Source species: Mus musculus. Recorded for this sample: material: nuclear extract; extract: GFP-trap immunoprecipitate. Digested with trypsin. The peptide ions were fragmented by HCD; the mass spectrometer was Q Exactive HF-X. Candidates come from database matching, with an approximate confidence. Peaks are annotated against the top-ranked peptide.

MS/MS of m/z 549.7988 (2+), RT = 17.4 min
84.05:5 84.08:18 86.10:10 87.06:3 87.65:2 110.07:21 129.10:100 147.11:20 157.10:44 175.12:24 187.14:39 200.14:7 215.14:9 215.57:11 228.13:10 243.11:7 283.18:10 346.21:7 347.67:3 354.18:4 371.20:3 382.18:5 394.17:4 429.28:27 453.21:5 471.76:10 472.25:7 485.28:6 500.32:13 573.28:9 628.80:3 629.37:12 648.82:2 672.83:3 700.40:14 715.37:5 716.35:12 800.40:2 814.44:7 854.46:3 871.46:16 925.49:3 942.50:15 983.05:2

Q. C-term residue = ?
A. It is lysine (K).

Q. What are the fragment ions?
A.
- 147.11: y1
- 429.28: y4
- 500.32: y5
- 629.37: y6
- 700.40: y7
- 814.44: y8
- 871.46: y9
- 942.50: y10
- 471.76: y10^2
- 157.10: b2
- 228.13: b3
- 382.18: b5-17
- 453.21: b6-17
- 129.10: a2
- 200.14: a3
- 243.11: int. AGN
- 283.18: int. PGK
- 84.05: immonium E-18
- 84.08: immonium K-17
- 87.06: immonium N

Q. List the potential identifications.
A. GVAGNAEAPGKK, probability 99%

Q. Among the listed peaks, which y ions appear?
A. y1, y4, y5, y6, y7, y8, y9 and y10.

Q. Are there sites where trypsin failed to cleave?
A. Yes: after K11 (1 in all).

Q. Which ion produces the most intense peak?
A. mz=129.10; ion=a2; description=the first 2 residues (GV), charge 1+, minus CO